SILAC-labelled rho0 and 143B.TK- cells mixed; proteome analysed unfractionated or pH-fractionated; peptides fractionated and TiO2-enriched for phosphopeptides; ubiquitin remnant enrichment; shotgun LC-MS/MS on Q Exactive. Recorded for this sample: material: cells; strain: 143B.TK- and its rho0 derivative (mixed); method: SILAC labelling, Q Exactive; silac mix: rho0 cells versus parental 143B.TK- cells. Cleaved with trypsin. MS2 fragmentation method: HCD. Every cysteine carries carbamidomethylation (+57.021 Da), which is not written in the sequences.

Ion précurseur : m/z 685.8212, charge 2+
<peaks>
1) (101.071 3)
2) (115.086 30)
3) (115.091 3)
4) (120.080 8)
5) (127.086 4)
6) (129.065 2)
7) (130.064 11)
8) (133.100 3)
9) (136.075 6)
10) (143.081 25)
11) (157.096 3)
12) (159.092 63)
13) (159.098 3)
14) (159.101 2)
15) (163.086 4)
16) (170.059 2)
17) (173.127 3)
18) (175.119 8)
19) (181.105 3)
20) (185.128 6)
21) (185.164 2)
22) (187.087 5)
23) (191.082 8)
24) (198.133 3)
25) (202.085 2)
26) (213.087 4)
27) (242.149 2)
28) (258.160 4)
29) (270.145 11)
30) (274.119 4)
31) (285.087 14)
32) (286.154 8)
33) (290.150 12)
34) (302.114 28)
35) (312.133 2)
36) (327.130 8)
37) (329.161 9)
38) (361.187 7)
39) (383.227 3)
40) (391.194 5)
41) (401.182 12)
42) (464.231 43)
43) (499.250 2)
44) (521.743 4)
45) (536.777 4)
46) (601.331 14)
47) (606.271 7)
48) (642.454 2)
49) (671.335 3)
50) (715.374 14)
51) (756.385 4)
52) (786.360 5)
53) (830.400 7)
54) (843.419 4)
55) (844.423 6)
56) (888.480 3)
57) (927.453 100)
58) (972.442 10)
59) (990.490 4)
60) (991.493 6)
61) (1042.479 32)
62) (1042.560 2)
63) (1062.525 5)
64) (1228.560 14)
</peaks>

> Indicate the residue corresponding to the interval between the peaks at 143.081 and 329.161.
A difference of 186.080 is observed; it matches tryptophan (W), residue mass 186.079.

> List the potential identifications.
(carb)-VWDPDNPLTDR
Match confidence: high

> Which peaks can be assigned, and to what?
- 115.086: a1
- 143.081: b1
- 159.092: imm. W
- 175.119: y1
- 213.087: internal-DP
- 274.119: internal-WD-CO
- 290.150: y2
- 302.114: internal-WD
- 327.130: internal-PDN
- 329.161: b2
- 391.194: y3
- 464.231: y8++
- 521.743: y9++
- 601.331: y5
- 606.271: y10-NH3++
- 715.374: y6
- 830.400: y7
- 927.453: y8
- 1042.479: y9
- 1228.560: y10

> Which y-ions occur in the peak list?
y1, y2, y3, y5, y6, y7, y8, y9 and y10.

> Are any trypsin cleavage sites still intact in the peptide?
Count: 0.

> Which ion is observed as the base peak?
m/z 927.453 is labelled y8, which refers to the last 8 residues (PDNPLTDR), charge 1+.

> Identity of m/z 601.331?
The peak at m/z 601.331 is the ion y5, which here means the last 5 residues (PLTDR), charge 1+.